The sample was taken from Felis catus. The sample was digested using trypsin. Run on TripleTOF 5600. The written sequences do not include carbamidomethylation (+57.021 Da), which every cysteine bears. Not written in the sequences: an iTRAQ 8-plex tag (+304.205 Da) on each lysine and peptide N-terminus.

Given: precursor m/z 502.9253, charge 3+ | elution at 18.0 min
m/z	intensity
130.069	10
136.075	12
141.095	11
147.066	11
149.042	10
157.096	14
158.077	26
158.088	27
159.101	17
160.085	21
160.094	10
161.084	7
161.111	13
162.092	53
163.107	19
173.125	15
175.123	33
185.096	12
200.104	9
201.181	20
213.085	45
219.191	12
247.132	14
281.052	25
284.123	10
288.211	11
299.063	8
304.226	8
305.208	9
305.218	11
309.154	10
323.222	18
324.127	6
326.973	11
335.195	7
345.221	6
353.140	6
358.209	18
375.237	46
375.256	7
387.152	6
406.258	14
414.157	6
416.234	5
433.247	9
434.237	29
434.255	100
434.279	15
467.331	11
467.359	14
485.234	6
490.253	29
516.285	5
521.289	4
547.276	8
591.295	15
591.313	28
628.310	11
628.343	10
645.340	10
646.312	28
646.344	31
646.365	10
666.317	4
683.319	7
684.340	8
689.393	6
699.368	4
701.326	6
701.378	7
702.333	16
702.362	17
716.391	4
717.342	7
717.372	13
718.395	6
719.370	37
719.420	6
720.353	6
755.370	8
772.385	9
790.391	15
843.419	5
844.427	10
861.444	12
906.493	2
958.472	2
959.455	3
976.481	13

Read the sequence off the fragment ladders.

The uncharged mass of the precursor at m/z 502.9253 (3+) is 1505.754 Da.

y series, read from the C-terminus, starting from water plus a proton (19.018):
y(n) 375.237: +356.219 = an unassigned stretch
y(n) 490.253: +115.016 = D
y(n) 591.313: +101.060 = T
y(n) 719.370: +128.057 = Q
y(n) 790.391: +71.021 = A
y(n) 861.444: +71.053 = A
y(n) 976.481: +115.037 = D
End of the y ladder to MH+: 530.28 = an unassigned stretch

b ions: N-terminus first, starting mass one proton (1.007):
b1 434.255: +433.248 = E with the terminal +304.21
b3 646.344: +212.089 = possibly D + P (order not shown)
b4 717.372: +71.028 = A

From b 434.255, y 976.481 and the neutral mass: 97.03 = P

Partial sequence: EPDAAQTD(356.219 Da).

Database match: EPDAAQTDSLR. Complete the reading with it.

- SLR: calculated 356.217, observed 356.219
The whole peptide comes to 1505.763 Da, against 1505.754 measured.

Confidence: 99%
Peaks accounted for:
int PDA: 284.12
y3-NH3: 358.21
y3: 375.24
a1: 406.26
b1: 434.26
y4: 490.25
y5: 591.31
b3: 646.34
b4-H2O: 699.37
y6-NH3: 702.33
b4: 717.37
y6: 719.37
y7-H2O: 772.39
y7: 790.39
y8-H2O: 843.42
y8-NH3: 844.43
y8: 861.44
y9-H2O: 958.47
y9-NH3: 959.46
y9: 976.48